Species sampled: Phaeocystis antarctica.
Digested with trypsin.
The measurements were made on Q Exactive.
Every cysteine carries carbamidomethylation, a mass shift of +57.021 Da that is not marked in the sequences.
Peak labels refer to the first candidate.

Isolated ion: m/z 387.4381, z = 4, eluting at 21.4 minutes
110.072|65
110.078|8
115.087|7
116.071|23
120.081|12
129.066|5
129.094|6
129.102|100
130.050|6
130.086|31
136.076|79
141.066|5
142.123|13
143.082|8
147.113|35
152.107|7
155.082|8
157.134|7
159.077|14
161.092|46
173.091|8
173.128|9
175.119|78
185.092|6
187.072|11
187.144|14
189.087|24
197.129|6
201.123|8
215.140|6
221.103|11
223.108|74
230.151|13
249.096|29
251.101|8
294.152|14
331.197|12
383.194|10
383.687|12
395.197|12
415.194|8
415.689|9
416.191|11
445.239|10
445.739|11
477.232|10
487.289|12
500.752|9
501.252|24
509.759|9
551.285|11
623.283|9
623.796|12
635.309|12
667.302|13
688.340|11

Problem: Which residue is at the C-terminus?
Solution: Residue: lysine (K).

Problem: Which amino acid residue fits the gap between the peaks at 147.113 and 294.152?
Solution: The interval measures 147.039 and matches methionine (M) with oxidation, residue mass 147.035.

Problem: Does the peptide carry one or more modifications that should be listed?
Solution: Yes, oxidation on M12.

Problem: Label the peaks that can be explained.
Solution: 110.072 is imm. H, 129.102 is y1-H2O, 130.086 is y1-NH3, 136.076 is imm. Y, 147.113 is y1, 187.144 is a2, 197.129 is b2-H2O, 215.140 is b2, 230.151 is y2-CH4SO, 294.152 is y2, 331.197 is y3-CH4SO, 395.197 is y3, 477.232 is y8^2, 487.289 is y5-CH4SO, 551.285 is y5, 623.283 is y10^2, 688.340 is y6

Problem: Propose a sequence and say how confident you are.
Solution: LTSYEHQHGVTM(ox)K
Chance of being right: 99%
Lower-ranked matches: none